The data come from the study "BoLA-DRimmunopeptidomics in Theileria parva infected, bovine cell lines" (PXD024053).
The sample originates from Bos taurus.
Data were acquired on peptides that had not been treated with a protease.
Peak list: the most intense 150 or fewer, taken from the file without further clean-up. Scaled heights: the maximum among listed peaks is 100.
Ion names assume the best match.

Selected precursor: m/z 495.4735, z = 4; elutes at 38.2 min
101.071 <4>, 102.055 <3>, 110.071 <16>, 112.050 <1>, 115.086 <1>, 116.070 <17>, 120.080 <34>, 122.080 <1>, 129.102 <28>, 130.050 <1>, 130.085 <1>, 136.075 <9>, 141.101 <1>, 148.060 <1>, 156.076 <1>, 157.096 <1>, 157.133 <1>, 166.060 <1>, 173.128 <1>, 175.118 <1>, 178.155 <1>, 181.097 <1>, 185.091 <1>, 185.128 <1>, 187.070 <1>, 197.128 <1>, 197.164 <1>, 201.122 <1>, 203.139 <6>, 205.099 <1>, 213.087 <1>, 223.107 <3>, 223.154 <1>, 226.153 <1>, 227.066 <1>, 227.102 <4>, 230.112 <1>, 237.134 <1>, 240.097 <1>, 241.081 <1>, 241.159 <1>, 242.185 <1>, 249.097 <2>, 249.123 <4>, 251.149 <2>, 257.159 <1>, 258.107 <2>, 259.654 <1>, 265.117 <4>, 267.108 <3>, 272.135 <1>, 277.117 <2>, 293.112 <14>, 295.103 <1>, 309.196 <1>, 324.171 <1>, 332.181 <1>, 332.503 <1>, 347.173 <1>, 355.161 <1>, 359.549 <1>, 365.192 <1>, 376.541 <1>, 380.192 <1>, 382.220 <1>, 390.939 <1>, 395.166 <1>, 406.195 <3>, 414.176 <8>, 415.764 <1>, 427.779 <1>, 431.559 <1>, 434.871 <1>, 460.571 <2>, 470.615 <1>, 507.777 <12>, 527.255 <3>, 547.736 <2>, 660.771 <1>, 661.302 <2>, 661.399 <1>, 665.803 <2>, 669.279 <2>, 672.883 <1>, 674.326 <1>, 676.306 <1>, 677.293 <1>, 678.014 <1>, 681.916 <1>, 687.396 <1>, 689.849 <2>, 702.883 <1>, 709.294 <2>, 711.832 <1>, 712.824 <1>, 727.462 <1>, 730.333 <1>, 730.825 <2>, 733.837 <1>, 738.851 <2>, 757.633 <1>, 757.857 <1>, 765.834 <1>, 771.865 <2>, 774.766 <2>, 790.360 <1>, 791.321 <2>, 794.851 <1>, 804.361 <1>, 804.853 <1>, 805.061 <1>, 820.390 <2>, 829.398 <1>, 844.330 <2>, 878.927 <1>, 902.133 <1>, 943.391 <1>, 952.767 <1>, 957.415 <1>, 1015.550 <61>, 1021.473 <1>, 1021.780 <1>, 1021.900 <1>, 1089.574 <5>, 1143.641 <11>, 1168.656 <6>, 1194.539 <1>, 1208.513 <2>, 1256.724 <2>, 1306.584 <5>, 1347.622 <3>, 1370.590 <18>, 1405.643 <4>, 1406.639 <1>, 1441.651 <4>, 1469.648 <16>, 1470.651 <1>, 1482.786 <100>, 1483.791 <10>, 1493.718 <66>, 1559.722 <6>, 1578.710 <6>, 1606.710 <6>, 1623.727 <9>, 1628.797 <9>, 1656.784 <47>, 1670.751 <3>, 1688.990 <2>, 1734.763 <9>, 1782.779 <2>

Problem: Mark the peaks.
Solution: y(1) = 116.070 | b(2) = 277.117 | b(3) = 414.176 | b(4) = 527.255 | b(5) = 674.326 | b(10) = 1370.590 | b(11) = 1469.648 | b(12) = 1606.710 | b(13) = 1734.763 | y(2)-H2O = 227.102 | y(3)-H2O = 355.161 | b(10)-CH4SO = 1306.584 | b(11)-CH4SO = 1405.643 | b(12)-H2O++ = 794.851 | a(2) = 249.123 | a(11) = 1441.651 | a(12) = 1578.710 | int. VHQ = 365.192 | int. EHI = 380.192 | int. HQE = 395.166 | Imm-Q = 101.071 | Imm-E = 102.055 | Imm-H = 110.071 | Imm-F = 120.080 | Imm-Y = 136.075 | b(11)-CH4SO iso1 = 1406.639 | b(11) iso1 = 1470.651

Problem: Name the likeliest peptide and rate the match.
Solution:
#1 FEHIFYRM[Oxidation]DDVHQEP (very high)

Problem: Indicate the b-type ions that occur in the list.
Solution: b2, b3, b4, b5, b10, b11, b12 and b13.